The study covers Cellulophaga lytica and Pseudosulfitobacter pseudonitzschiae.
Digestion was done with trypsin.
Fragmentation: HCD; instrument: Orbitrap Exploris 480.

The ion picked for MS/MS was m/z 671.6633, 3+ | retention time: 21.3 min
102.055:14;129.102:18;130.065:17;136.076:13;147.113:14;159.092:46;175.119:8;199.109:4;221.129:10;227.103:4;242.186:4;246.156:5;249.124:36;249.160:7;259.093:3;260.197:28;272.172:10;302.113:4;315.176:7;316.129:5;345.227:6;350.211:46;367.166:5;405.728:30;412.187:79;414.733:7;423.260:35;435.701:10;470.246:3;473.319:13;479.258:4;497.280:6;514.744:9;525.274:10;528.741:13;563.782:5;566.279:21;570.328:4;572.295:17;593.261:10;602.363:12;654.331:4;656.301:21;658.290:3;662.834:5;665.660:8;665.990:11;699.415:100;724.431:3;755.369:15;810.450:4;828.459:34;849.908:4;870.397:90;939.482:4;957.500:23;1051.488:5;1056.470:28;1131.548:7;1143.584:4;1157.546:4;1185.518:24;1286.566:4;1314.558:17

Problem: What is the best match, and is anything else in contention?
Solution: TGRPEDVDWEEPEKVAR (confident)

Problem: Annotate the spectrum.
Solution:
102.055	imm(E)
159.092	imm(W)
175.119	y1
199.109	internal-PE-28
227.103	internal-PE
246.156	y2
259.093	internal-EE
302.113	internal-DW
315.176	b3
316.129	internal-WE
345.227	y3
350.211	y6(2+)
405.728	y7-18(2+)
414.733	y7(2+)
435.701	b8(2+)
470.246	y8-18(2+)
473.319	y4
479.258	y8(2+)
528.741	b9(2+)
563.782	y9-17(2+)
572.295	y9(2+)
593.261	b10(2+)
602.363	y5
656.301	b6
665.660	prec-18(3+)
665.990	prec-17(3+)
699.415	y6
755.369	b7
810.450	y7-18
828.459	y7
849.908	y14(2+)
870.397	b8
939.482	y8-18
957.500	y8
1056.470	b9
1143.584	y9
1185.518	b10
1286.566	a11
1314.558	b11

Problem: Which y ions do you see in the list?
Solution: y1, y2, y3, y4, y5, y6, y7, y8, y9 and y14.

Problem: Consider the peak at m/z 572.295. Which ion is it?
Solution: The signal at m/z 572.295 corresponds to y9(2+), namely the last 9 residues (WEEPEKVAR), charge 2+.